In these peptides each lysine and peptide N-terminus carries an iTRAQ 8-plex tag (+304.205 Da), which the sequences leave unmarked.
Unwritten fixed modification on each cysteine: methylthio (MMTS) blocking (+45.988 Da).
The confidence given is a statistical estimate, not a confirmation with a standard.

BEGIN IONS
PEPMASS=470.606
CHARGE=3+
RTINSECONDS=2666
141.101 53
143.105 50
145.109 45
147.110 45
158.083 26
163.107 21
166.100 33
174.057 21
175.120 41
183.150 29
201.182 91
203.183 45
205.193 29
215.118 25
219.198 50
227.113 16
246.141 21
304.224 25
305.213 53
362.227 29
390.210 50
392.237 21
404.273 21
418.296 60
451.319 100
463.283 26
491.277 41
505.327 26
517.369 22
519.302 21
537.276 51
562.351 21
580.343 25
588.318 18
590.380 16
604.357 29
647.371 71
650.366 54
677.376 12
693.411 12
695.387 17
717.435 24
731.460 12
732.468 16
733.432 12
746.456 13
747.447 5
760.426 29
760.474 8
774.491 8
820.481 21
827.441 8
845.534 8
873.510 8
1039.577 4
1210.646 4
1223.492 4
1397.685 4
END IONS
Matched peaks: 175.120 = y1; 305.213 = intact tag; 362.227 = b1; 390.210 = y3; 463.283 = a2; 491.277 = b2; 537.276 = y4; 562.351 = a3; 647.371 = b4; 650.366 = y5; 820.481 = y7
Candidates, best first:
1) GEVGLLFTNR 99%
Calculated mass: 1408.7981 Da
Bonds covered: 8 of 9
Protein's organism: Homo sapiens

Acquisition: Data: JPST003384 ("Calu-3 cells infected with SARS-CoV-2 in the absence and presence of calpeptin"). The analysed material came from Homo sapiens. Proteolytic enzyme: trypsin. Spectra were acquired on TripleTOF 5600.